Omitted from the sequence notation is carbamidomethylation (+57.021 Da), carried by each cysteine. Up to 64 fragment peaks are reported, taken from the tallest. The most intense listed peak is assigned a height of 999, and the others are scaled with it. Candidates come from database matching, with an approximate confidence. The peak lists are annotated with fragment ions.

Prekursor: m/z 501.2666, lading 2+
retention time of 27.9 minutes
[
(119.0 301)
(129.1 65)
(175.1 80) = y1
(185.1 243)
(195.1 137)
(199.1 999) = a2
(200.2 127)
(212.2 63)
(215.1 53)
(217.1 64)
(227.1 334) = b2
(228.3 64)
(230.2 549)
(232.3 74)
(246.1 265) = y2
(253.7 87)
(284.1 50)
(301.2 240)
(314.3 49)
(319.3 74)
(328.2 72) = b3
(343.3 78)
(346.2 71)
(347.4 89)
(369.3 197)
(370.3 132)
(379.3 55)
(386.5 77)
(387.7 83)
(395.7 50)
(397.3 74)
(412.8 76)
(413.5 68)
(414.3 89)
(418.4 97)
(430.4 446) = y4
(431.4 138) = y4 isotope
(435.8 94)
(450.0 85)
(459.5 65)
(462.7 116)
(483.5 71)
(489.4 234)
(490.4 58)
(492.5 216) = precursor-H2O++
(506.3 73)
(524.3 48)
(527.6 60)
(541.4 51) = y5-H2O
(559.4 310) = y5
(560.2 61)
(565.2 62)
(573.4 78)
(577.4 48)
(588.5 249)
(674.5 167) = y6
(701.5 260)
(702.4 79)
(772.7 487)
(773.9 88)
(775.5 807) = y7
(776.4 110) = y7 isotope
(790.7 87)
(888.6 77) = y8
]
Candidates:
* LITDEPSAR (99%)
Modifications: none; Molecular formula: C42H72N12O16; Calculated monoisotopic mass: 1000.5189 Da; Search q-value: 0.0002; Species: Methylorubrum extorquens; Precursor neutral mass: 1000.519 Da; Stretches of unproven order: P6-S7

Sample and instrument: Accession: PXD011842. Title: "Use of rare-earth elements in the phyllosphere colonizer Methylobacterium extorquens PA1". Source organism: Methylorubrum extorquens PA1. Experimental condition: strain: PA1; material: bacterial cells. Cleavage enzyme: trypsin. Run on Orbitrap Fusion, fragmented with HCD. Fragments were measured at unit resolution, so match them within 0.5 m/z.